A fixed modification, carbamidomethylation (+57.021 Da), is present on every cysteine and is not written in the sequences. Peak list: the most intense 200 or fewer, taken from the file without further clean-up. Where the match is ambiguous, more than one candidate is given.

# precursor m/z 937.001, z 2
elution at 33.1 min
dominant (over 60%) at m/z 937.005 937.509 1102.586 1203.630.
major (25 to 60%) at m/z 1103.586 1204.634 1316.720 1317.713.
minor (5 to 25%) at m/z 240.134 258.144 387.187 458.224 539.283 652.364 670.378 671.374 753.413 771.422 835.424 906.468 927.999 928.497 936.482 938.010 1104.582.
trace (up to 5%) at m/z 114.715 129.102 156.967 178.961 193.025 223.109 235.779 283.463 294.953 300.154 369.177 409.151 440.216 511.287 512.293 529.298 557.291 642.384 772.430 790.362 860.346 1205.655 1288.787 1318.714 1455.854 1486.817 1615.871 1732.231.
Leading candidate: EKEAVITPVASATQSVSR (prob. 90%)
Monoisotopic mass: 1871.9953 Da; From protein: Retinoblastoma-like protein 1 (RBL1, P28749); Protein positions: 379-396; Taxon: Homo sapiens; Observed mass: 1871.987 Da; Order not fixed by the main ion series: E1-K2, P8-V9, S11-R18
Assigned peaks:
| m/z | ion |
|---|---|
| 835.424 | y8 |
| 906.468 | y9 |
| 1102.586 | y11 |
| 1203.630 | y12 |
| 1316.720 | y13 |
| 1486.817 | y15 |
| 1615.871 | y16 |
| 258.144 | b2 |
| 387.187 | b3 |
| 458.224 | b4 |
| 557.291 | b5 |
| 670.378 | b6 |
| 771.422 | b7 |
| 240.134 | b2-H2O |
| 369.177 | b3-H2O |
| 440.216 | b4-H2O |
| 539.283 | b5-H2O |
| 652.364 | b6-H2O |
| 753.413 | b7-H2O |
| 511.287 | b10-NH3^2 |
| 529.298 | a5 |
| 642.384 | a6 |
| 927.999 | parent-H2O^2 |
| 937.005 | parent^2 |
| 300.154 | internal EAV |
| 772.430 | b7+i |
| 928.497 | parent-H2O^2+i |
| 937.509 | parent^2+i |
| 938.010 | parent^2+2i |
| 1103.586 | y11+i |
| 1104.582 | y11+2i |
| 1204.634 | y12+i |
| 1317.713 | y13+i |
| 1318.714 | y13+2i |

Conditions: Source species: Homo sapiens. The sample was digested using trypsin. Method used for fragmentation: HCD.